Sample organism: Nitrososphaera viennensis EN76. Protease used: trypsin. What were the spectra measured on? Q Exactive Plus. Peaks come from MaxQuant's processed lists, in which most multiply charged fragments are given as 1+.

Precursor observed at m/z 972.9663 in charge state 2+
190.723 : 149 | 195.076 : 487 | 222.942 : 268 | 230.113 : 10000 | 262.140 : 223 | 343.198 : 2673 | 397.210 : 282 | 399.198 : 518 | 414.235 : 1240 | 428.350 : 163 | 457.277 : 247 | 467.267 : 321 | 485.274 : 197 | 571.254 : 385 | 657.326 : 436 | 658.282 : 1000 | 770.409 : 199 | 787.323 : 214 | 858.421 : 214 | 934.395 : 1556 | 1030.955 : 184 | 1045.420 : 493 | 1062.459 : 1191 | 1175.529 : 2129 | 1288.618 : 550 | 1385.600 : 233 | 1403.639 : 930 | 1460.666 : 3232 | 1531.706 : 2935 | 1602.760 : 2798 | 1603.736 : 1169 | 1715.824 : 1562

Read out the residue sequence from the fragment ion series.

The precursor ion (m/z 972.9663, charge 2+) has a neutral mass of 1943.918 Da.

Beginning at water plus a proton (19.018), read the y ions from the C-terminus:
y2 262.140: +243.122 = possibly D + K, or R + S
y3 399.198: +137.058 = H
y5 571.254: +172.056 = possibly D + G
y6 658.282: +87.028 = S
y7 787.323: +129.041 = E
y8 934.395: +147.072 = F
y9 1062.459: +128.064 = Q
y10 1175.529: +113.070 = L/I
y11 1288.618: +113.089 = L/I
y12 1403.639: +115.021 = D
y13 1460.666: +57.027 = G
y14 1531.706: +71.040 = A
y15 1602.760: +71.054 = A
y16 1715.824: +113.064 = L/I
What remains between the final y ion and the whole peptide (MH+)? 229.10 = possibly Q + T

b series, read from the N-terminus, beginning at a proton (1.007):
b2 230.113: +229.106 = possibly Q + T
b3 343.198: +113.085 = L/I
b4 414.235: +71.037 = A
b5 485.274: +71.039 = A
b7 657.326: +172.052 = possibly D + G
b8 770.409: +113.083 = L/I

Reading, N- to C-terminus: <229.106>LAAGDLLQFES<172.056>H<243.122> (unresolved stretches are given as masses). L stands for leucine or isoleucine, which have the same mass.

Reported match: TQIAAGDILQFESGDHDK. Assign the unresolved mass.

TQ weighs 229.106, for the gap of 229.106.
GD weighs 172.048, for the gap of 172.056.
DK weighs 243.122, for the gap of 243.122.
Its calculated mass is 1943.922 Da, and the precursor gives 1943.918.

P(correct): 0.99
Fragment assignments: 230.113: b2, 262.140: y2, 343.198: b3, 397.210: b4-NH3, 399.198: y3, 414.235: b4, 457.277: a5, 467.267: b5-H2O, 485.274: b5, 571.254: y5, 657.326: b7, 658.282: y6, 770.409: b8, 787.323: y7, 858.421: y16++, 934.395: y8, 1045.420: y9-NH3, 1062.459: y9, 1175.529: y10, 1288.618: y11, 1403.639: y12, 1460.666: y13, 1531.706: y14, 1602.760: y15, 1715.824: y16